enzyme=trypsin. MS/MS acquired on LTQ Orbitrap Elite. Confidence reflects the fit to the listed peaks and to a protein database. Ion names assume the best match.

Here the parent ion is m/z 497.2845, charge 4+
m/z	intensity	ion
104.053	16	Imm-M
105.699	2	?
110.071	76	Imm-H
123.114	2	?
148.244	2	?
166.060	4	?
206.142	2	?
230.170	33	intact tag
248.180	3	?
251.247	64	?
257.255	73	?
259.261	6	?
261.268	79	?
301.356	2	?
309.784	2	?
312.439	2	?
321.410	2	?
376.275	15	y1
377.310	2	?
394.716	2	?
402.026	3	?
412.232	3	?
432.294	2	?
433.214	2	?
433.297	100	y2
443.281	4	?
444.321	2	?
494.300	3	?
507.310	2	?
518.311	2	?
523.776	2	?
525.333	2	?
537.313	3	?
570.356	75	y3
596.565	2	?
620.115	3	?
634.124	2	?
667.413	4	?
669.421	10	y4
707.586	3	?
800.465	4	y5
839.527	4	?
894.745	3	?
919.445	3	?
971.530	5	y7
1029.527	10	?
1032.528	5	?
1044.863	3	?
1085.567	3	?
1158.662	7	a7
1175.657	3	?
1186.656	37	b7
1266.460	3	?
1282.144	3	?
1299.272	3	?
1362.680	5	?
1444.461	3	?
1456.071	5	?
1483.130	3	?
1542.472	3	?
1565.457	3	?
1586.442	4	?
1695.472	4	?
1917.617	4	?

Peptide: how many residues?
It has 12 residues.

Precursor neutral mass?
1985.109 Da, obtained as 4 × (m/z − 1.00728).

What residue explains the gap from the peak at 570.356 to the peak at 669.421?
A difference of 99.065 is observed; it matches valine (V), residue mass 99.068.

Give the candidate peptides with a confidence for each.
[TMT6plex]-GK[TMT6plex]ENQGNMVHGK[TMT6plex] (confident)

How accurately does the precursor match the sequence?
Since the calculated m/z is 497.2844, the error works out to +0.2 ppm.

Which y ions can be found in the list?
y1, y2, y3, y4, y5 and y7.